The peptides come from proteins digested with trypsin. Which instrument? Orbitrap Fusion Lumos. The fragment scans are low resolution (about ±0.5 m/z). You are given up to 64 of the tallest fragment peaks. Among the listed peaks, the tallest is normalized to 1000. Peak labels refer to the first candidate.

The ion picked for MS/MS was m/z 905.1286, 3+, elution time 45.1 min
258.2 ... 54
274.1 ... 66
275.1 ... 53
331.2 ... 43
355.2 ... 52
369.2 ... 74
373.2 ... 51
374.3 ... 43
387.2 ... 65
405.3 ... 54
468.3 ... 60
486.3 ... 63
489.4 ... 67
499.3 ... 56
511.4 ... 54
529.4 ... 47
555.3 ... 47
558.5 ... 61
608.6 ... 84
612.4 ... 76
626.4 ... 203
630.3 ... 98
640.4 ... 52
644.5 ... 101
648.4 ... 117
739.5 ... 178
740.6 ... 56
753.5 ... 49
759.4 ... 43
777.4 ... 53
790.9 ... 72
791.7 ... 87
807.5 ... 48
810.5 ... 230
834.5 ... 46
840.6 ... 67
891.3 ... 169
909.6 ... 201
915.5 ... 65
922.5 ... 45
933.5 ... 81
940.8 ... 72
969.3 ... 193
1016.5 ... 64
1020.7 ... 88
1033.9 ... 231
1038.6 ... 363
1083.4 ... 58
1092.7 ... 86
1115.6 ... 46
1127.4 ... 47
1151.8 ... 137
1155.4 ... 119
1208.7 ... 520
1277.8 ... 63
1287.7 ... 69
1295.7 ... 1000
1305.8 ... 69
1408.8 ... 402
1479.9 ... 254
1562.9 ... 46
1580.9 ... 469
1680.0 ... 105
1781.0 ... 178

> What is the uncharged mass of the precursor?
That works out to 2712.364 Da: (m/z − 1.00728) × 3.

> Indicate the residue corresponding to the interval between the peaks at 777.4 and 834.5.
The interval measures 57.1 and matches glycine (G), residue mass 57.0.

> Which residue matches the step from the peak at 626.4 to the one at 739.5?
The separation is 113.1, consistent with leucine or isoleucine (L/I) at residue mass 113.1.

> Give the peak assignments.
387.2,b4-H2O
405.3,b4
489.4,y5
626.4,y6
630.3,b7-H2O
644.5,b14-H2O^2
648.4,b7
739.5,y7
753.5,b16^2
759.4,b8-H2O
777.4,b8
790.9,y16^2
810.5,y8
834.5,b9
840.6,y17^2
891.3,y18^2
909.6,y9
915.5,b10-H2O
933.5,b10
940.8,y19^2
969.3,y20^2
1016.5,b11-H2O
1020.7,y10-H2O
1033.9,y21^2
1038.6,y10
1083.4,y22^2
1115.6,b12-H2O
1151.8,y11
1155.4,y24^2
1208.7,y12
1277.8,y13-H2O
1287.7,b14-H2O
1295.7,y13
1305.8,b14
1408.8,y14
1479.9,y15
1580.9,y16
1680.0,y17
1781.0,y18

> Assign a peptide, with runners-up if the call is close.
MSGEGSVEGVTVTAISGIEVALHDVAGK
Chance of being right: 0.99